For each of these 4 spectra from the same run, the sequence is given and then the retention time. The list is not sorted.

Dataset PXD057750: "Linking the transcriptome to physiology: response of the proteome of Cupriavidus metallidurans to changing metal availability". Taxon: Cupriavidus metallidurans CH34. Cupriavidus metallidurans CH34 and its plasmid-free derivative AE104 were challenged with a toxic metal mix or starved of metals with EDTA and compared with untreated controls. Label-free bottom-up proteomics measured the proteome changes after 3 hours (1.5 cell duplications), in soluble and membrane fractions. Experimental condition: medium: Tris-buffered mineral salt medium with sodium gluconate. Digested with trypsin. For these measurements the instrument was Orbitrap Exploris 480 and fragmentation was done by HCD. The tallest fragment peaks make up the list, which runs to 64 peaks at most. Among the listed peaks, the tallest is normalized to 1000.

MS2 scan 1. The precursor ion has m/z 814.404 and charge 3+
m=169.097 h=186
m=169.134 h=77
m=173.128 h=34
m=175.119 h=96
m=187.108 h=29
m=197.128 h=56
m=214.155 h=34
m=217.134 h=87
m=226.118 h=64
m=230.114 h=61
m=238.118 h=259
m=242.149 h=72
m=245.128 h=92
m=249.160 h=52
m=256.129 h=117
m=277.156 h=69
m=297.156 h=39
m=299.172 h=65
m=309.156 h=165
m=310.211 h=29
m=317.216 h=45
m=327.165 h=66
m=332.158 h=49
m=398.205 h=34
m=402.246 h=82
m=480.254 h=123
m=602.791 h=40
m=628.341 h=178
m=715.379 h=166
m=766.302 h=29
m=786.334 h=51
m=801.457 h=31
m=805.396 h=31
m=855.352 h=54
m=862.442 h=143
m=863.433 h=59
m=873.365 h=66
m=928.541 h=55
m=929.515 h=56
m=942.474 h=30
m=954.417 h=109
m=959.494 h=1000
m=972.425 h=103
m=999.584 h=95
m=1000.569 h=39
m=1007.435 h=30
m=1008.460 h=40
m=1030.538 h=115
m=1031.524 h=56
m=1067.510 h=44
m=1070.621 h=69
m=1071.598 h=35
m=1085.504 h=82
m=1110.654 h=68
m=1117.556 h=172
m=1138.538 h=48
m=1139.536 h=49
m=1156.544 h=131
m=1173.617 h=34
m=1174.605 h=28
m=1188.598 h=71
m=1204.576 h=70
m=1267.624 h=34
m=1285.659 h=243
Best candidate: AGPATSGDESVLAPASAPFSPEGGLR - 99%
Assigned peaks:
m=169.097 h=186 [int(PA)]
m=169.134 h=77 [n/a]
m=173.128 h=34 [n/a]
m=175.119 h=96 [y1]
m=187.108 h=29 [int(SV)]
m=197.128 h=56 [n/a]
m=214.155 h=34 [n/a]
m=217.134 h=87 [int(PF-CO)]
m=226.118 h=64 [b3]
m=230.114 h=61 [int(ASA)]
m=238.118 h=259 [int(PAS-H2O)]
m=242.149 h=72 [n/a]
m=245.128 h=92 [int(PF)]
m=249.160 h=52 [n/a]
m=256.129 h=117 [int(PAS)]
m=277.156 h=69 [n/a]
m=297.156 h=39 [b4]
m=299.172 h=65 [n/a]
m=309.156 h=165 [n/a]
m=310.211 h=29 [n/a]
m=317.216 h=45 [n/a]
m=327.165 h=66 [int(GPAT)]
m=332.158 h=49 [int(PFS)]
m=398.205 h=34 [b5]
m=402.246 h=82 [y4]
m=480.254 h=123 [y9++]
m=602.791 h=40 [n/a]
m=628.341 h=178 [y6]
m=715.379 h=166 [y7]
m=766.302 h=29 [n/a]
m=786.334 h=51 [b9]
m=801.457 h=31 [n/a]
m=805.396 h=31 [n/a]
m=855.352 h=54 [b10-H2O]
m=862.442 h=143 [y8]
m=863.433 h=59 [n/a]
m=873.365 h=66 [b10]
m=928.541 h=55 [n/a]
m=929.515 h=56 [n/a]
m=942.474 h=30 [y9-NH3]
m=954.417 h=109 [b11-H2O]
m=959.494 h=1000 [y9]
m=972.425 h=103 [b11]
m=999.584 h=95 [n/a]
m=1000.569 h=39 [n/a]
m=1007.435 h=30 [n/a]
m=1008.460 h=40 [n/a]
m=1030.538 h=115 [y10]
m=1031.524 h=56 [n/a]
m=1067.510 h=44 [b12-H2O]
m=1070.621 h=69 [n/a]
m=1071.598 h=35 [n/a]
m=1085.504 h=82 [b12]
m=1110.654 h=68 [n/a]
m=1117.556 h=172 [y11]
m=1138.538 h=48 [b13-H2O]
m=1139.536 h=49 [b13-H2O 13C]
m=1156.544 h=131 [b13]
m=1173.617 h=34 [n/a]
m=1174.605 h=28 [n/a]
m=1188.598 h=71 [y12]
m=1204.576 h=70 [n/a]
m=1267.624 h=34 [y13-H2O]
m=1285.659 h=243 [y13]
tR = 101.2 min

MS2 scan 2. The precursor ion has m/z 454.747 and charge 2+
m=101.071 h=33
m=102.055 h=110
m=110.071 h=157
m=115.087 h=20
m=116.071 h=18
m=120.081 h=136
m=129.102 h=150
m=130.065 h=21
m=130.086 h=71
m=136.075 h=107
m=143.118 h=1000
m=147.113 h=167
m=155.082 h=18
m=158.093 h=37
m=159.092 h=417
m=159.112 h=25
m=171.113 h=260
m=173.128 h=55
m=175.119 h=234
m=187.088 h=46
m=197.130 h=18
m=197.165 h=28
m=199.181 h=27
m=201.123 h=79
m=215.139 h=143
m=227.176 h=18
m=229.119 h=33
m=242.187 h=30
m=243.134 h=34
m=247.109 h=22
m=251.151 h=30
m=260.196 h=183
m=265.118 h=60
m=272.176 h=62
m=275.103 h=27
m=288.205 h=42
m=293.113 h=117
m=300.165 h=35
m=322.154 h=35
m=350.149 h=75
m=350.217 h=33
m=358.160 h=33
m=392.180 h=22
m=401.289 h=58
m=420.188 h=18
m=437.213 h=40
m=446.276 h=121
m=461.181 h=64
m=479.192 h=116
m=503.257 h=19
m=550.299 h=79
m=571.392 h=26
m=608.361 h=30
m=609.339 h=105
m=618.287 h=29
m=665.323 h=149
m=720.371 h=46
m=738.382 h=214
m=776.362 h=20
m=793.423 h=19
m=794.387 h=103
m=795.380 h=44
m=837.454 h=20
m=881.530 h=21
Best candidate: AVEYWLK - 99%
Assigned peaks:
m=101.071 h=33 [n/a]
m=102.055 h=110 [imm E]
m=110.071 h=157 [n/a]
m=115.087 h=20 [n/a]
m=116.071 h=18 [n/a]
m=120.081 h=136 [n/a]
m=129.102 h=150 [y1-H2O]
m=130.065 h=21 [n/a]
m=130.086 h=71 [y1-NH3]
m=136.075 h=107 [imm Y]
m=143.118 h=1000 [a2]
m=147.113 h=167 [y1]
m=155.082 h=18 [n/a]
m=158.093 h=37 [n/a]
m=159.092 h=417 [imm W]
m=159.112 h=25 [n/a]
m=171.113 h=260 [b2]
m=173.128 h=55 [n/a]
m=175.119 h=234 [n/a]
m=187.088 h=46 [n/a]
m=197.130 h=18 [n/a]
m=197.165 h=28 [n/a]
m=199.181 h=27 [n/a]
m=201.123 h=79 [int(VE-CO)]
m=215.139 h=143 [n/a]
m=227.176 h=18 [n/a]
m=229.119 h=33 [int(VE)]
m=242.187 h=30 [y2-H2O]
m=243.134 h=34 [n/a]
m=247.109 h=22 [n/a]
m=251.151 h=30 [n/a]
m=260.196 h=183 [y2]
m=265.118 h=60 [int(EY-CO)]
m=272.176 h=62 [n/a]
m=275.103 h=27 [int(EY-H2O)]
m=288.205 h=42 [n/a]
m=293.113 h=117 [int(EY)]
m=300.165 h=35 [n/a]
m=322.154 h=35 [int(YW-CO)]
m=350.149 h=75 [int(YW)]
m=350.217 h=33 [n/a]
m=358.160 h=33 [n/a]
m=392.180 h=22 [int(VEY)]
m=401.289 h=58 [n/a]
m=420.188 h=18 [n/a]
m=437.213 h=40 [n/a]
m=446.276 h=121 [y3]
m=461.181 h=64 [int(EYW-H2O)]
m=479.192 h=116 [int(EYW)]
m=503.257 h=19 [n/a]
m=550.299 h=79 [n/a]
m=571.392 h=26 [n/a]
m=608.361 h=30 [n/a]
m=609.339 h=105 [y4]
m=618.287 h=29 [n/a]
m=665.323 h=149 [n/a]
m=720.371 h=46 [y5-H2O]
m=738.382 h=214 [y5]
m=776.362 h=20 [n/a]
m=793.423 h=19 [n/a]
m=794.387 h=103 [n/a]
m=795.380 h=44 [n/a]
m=837.454 h=20 [y6]
m=881.530 h=21 [n/a]
tR = 63.1 min

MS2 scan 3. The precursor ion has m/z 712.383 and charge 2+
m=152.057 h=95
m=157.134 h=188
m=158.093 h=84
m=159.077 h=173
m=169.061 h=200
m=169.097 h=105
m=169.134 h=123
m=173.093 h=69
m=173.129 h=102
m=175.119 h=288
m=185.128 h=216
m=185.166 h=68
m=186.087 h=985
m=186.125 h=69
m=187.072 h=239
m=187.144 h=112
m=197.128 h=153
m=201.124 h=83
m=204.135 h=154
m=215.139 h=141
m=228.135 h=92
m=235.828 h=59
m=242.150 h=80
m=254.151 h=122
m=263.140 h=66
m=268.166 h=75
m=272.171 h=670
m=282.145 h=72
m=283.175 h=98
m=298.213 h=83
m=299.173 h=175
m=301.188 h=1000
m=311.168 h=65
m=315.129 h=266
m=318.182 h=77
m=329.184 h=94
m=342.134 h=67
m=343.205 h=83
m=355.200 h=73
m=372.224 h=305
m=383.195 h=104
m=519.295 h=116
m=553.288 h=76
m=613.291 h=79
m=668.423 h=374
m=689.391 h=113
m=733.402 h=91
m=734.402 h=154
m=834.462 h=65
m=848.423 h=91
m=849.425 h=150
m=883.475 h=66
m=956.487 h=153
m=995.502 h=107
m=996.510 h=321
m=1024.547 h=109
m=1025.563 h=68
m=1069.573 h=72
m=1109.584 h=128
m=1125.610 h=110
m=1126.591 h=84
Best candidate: ANLTSTFGIFAPGK - 99%
Assigned peaks:
m=152.057 h=95 [n/a]
m=157.134 h=188 [n/a]
m=158.093 h=84 [a2]
m=159.077 h=173 [n/a]
m=169.061 h=200 [b2-NH3]
m=169.097 h=105 [n/a]
m=169.134 h=123 [n/a]
m=173.093 h=69 [n/a]
m=173.129 h=102 [n/a]
m=175.119 h=288 [n/a]
m=185.128 h=216 [n/a]
m=185.166 h=68 [n/a]
m=186.087 h=985 [b2]
m=186.125 h=69 [y2-H2O]
m=187.072 h=239 [n/a]
m=187.144 h=112 [n/a]
m=197.128 h=153 [n/a]
m=201.124 h=83 [n/a]
m=204.135 h=154 [y2]
m=215.139 h=141 [n/a]
m=228.135 h=92 [n/a]
m=235.828 h=59 [n/a]
m=242.150 h=80 [n/a]
m=254.151 h=122 [n/a]
m=263.140 h=66 [n/a]
m=268.166 h=75 [n/a]
m=272.171 h=670 [n/a]
m=282.145 h=72 [b3-NH3]
m=283.175 h=98 [y3-H2O]
m=298.213 h=83 [n/a]
m=299.173 h=175 [b3]
m=301.188 h=1000 [y3]
m=311.168 h=65 [n/a]
m=315.129 h=266 [n/a]
m=318.182 h=77 [int(FGI)]
m=329.184 h=94 [int(NLT)]
m=342.134 h=67 [n/a]
m=343.205 h=83 [n/a]
m=355.200 h=73 [y4-NH3]
m=372.224 h=305 [y4]
m=383.195 h=104 [b4-NH3]
m=519.295 h=116 [y5]
m=553.288 h=76 [n/a]
m=613.291 h=79 [n/a]
m=668.423 h=374 [n/a]
m=689.391 h=113 [y7]
m=733.402 h=91 [n/a]
m=734.402 h=154 [n/a]
m=834.462 h=65 [n/a]
m=848.423 h=91 [n/a]
m=849.425 h=150 [n/a]
m=883.475 h=66 [n/a]
m=956.487 h=153 [n/a]
m=995.502 h=107 [n/a]
m=996.510 h=321 [n/a]
m=1024.547 h=109 [y10]
m=1025.563 h=68 [n/a]
m=1069.573 h=72 [n/a]
m=1109.584 h=128 [n/a]
m=1125.610 h=110 [y11]
m=1126.591 h=84 [n/a]
tR = 110.1 min

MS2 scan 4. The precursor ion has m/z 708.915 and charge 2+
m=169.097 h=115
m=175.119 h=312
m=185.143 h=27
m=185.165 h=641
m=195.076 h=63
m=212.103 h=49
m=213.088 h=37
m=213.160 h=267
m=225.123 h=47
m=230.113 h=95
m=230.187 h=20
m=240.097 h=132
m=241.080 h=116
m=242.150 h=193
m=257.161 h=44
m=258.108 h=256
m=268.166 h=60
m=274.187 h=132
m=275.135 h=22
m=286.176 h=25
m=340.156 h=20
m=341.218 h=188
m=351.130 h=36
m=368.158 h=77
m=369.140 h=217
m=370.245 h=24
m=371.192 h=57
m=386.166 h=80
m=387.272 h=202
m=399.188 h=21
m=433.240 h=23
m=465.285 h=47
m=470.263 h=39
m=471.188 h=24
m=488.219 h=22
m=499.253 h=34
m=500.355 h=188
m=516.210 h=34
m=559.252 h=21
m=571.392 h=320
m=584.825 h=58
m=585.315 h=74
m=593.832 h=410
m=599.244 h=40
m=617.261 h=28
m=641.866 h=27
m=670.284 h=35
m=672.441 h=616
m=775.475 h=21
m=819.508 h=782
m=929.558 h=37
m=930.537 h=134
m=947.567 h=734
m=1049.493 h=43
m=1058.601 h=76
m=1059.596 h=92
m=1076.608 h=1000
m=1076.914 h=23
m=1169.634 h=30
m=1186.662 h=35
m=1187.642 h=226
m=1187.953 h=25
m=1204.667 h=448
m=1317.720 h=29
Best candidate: VLQEQFTALLVR - 99%
Assigned peaks:
m=169.097 h=115 [n/a]
m=175.119 h=312 [y1]
m=185.143 h=27 [n/a]
m=185.165 h=641 [a2]
m=195.076 h=63 [n/a]
m=212.103 h=49 [n/a]
m=213.088 h=37 [n/a]
m=213.160 h=267 [b2]
m=225.123 h=47 [n/a]
m=230.113 h=95 [int(QE-CO)]
m=230.187 h=20 [n/a]
m=240.097 h=132 [int(QE-H2O)]
m=241.080 h=116 [n/a]
m=242.150 h=193 [int(LQ)]
m=257.161 h=44 [y2-NH3]
m=258.108 h=256 [int(QE)]
m=268.166 h=60 [int(TAL-H2O)]
m=274.187 h=132 [y2]
m=275.135 h=22 [n/a]
m=286.176 h=25 [int(TAL)]
m=340.156 h=20 [n/a]
m=341.218 h=188 [b3]
m=351.130 h=36 [n/a]
m=368.158 h=77 [int(QEQ-H2O)]
m=369.140 h=217 [n/a]
m=370.245 h=24 [y3-NH3]
m=371.192 h=57 [int(LQE)]
m=386.166 h=80 [int(QEQ)]
m=387.272 h=202 [y3]
m=399.188 h=21 [n/a]
m=433.240 h=23 [n/a]
m=465.285 h=47 [y8-H2O++]
m=470.263 h=39 [b4]
m=471.188 h=24 [n/a]
m=488.219 h=22 [n/a]
m=499.253 h=34 [int(LQEQ)]
m=500.355 h=188 [y4]
m=516.210 h=34 [n/a]
m=559.252 h=21 [n/a]
m=571.392 h=320 [y5]
m=584.825 h=58 [n/a]
m=585.315 h=74 [n/a]
m=593.832 h=410 [y10-H2O++]
m=599.244 h=40 [n/a]
m=617.261 h=28 [n/a]
m=641.866 h=27 [n/a]
m=670.284 h=35 [n/a]
m=672.441 h=616 [y6]
m=775.475 h=21 [n/a]
m=819.508 h=782 [y7]
m=929.558 h=37 [y8-H2O]
m=930.537 h=134 [y8-NH3]
m=947.567 h=734 [y8]
m=1049.493 h=43 [n/a]
m=1058.601 h=76 [y9-H2O]
m=1059.596 h=92 [y9-H2O 13C]
m=1076.608 h=1000 [y9]
m=1076.914 h=23 [n/a]
m=1169.634 h=30 [n/a]
m=1186.662 h=35 [y10-H2O]
m=1187.642 h=226 [y10-NH3]
m=1187.953 h=25 [n/a]
m=1204.667 h=448 [y10]
m=1317.720 h=29 [n/a]
tR = 113.7 min